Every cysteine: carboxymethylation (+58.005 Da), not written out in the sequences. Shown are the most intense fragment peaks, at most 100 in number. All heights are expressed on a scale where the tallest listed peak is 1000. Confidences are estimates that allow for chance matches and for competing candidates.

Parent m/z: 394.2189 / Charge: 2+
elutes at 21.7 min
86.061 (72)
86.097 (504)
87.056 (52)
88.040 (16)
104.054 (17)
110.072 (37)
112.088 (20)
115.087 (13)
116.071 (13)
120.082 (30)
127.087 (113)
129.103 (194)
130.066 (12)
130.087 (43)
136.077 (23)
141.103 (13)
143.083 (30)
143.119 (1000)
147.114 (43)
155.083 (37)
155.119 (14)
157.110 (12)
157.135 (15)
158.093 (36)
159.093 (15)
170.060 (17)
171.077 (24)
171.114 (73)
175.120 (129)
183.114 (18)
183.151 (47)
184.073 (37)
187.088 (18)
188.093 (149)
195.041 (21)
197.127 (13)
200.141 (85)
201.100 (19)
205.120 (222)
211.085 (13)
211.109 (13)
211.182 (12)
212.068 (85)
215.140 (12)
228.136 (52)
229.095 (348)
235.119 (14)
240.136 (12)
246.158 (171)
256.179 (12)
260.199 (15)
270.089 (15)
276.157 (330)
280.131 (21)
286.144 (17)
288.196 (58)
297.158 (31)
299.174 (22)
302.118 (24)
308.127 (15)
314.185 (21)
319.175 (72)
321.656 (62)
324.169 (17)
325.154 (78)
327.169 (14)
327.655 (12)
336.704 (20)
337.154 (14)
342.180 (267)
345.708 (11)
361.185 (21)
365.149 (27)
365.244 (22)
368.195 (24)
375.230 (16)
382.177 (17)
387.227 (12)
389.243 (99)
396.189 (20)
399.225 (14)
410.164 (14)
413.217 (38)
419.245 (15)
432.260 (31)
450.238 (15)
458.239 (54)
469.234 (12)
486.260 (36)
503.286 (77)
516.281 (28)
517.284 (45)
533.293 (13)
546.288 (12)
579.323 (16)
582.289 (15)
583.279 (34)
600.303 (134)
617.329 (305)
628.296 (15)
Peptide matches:
#1 IGNNLEK, 70%
#2 something unlisted, 30%
Neutral mass: 786.423 Da
Ions assigned: y1 +K (147.11), y2 +E (276.16), y3 +L (389.24), y4 +N (503.29), y5 +N (617.33), b2 +IG (171.11), y1-H2O (129.10), y1-NH3 (130.09), y4-NH3 (486.26), y5-NH3 (600.30), b4-NH3 (382.18), a2 (143.12), NL-CO internal (200.14), NN-CO internal (201.10), NL internal (228.14), NN internal (229.10), NNL internal (342.18), imm L/I (86.10), imm N (87.06)

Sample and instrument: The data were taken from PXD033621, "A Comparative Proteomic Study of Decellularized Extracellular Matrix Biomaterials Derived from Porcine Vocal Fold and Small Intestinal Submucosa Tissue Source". Species: Sus scrofa. Sample conditions: material: vocal fold; treatment: decellularized. Enzyme: trypsin. Instrument of acquisition: Orbitrap Fusion.